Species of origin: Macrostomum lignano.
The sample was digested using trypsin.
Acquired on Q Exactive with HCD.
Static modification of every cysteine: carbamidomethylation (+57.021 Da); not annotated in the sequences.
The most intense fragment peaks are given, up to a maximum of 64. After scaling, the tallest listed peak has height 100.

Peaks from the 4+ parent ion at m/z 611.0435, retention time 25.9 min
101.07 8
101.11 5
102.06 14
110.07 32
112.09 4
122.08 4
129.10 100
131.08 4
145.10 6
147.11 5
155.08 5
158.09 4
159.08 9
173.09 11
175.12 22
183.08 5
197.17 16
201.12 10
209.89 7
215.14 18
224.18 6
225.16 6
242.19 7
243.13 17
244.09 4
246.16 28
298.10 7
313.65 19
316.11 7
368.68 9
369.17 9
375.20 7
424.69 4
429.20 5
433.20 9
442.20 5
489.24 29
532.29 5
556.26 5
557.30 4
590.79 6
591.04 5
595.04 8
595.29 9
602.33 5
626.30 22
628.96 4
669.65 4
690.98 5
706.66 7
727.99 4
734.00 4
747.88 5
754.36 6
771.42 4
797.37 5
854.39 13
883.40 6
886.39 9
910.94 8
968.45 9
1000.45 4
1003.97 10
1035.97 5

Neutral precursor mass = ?
Neutral mass: 2440.145 Da; formula: (m/z − 1.00728) × 4.

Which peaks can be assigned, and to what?
175.12 → y1
246.16 → y2
375.20 → y3
489.24 → y4
626.30 → y5
313.65 → y5^2
754.36 → y6
883.40 → y7
442.20 → y7^2
556.26 → y9^2
886.39 → y15^2
628.96 → y16^3
1000.45 → y17^2
1035.97 → y18^2
690.98 → y18^3
734.00 → y19^3
242.19 → b2
557.30 → b5
158.09 → y1-17
368.68 → y6-18^2
369.17 → y6-17^2
433.20 → y7-18^2
854.39 → y15-64^2
1003.97 → y18-64^2
224.18 → b2-18
225.16 → b2-17
968.45 → b17-17^2
101.11 → a1
595.04 → prec-64^4
215.14 → internal LE-28
243.13 → internal LE
244.09 → internal NE
298.10 → internal EAD-18
316.11 → internal EAD
429.20 → internal LEAD
101.07 → imm. Q
102.06 → imm. E
110.07 → imm. H
112.09 → imm. R-17
595.29 → prec-64^4 iso1

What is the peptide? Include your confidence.
KLEADINAM(ox)RGDLDEQHNEAR
Estimated confidence: firm

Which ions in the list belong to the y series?
y1, y2, y3, y4, y5, y6, y7, y9, y15, y16, y17, y18 and y19.

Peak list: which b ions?
b2 and b5.

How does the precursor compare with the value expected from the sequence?
The calculated m/z is 611.0423, so the error is +2.0 ppm.

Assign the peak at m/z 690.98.
m/z 690.98 is y18^3: the last 18 residues (ADINAMRGDLDEQHNEAR), charge 3+.